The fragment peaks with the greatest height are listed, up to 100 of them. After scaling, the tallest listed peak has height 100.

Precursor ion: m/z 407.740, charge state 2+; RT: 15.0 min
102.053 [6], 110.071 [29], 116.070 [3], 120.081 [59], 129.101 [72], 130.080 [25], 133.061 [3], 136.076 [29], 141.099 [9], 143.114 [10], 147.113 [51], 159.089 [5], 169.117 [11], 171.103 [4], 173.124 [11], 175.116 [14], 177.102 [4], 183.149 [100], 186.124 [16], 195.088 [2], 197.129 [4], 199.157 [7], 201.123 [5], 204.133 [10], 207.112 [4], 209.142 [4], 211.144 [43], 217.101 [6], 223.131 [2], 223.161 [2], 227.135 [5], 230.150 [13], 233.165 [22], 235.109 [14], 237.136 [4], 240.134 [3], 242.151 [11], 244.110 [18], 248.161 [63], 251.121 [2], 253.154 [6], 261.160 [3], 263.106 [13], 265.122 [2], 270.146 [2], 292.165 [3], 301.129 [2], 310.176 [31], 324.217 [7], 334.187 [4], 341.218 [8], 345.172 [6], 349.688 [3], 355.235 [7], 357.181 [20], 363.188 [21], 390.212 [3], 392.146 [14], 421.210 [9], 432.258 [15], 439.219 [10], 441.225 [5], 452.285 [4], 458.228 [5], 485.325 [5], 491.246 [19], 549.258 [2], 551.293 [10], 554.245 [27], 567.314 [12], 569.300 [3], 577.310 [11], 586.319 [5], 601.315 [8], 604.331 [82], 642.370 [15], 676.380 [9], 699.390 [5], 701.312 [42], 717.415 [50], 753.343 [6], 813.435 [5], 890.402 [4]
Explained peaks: 147.113 y1; 248.161 y2; 363.188 y3; 491.246 y4; 604.331 y5; 717.415 y6; 211.144 b2; 452.285 b4; 567.314 b5; 129.101 y1-H2O; 230.150 y2-H2O; 586.319 y5-H2O; 183.149 a2; 355.235 int. IIQ; 458.228 int. IQDT
Suggested sequence: PIIQDTK - 0.90
Modifications: none
Formula: C36H63N9O12
Theoretical neutral mass: 813.4596 Da
Explained intensity: 45%
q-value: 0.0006
Residues the ladder does not order: none

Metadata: Proteins were digested with trypsin.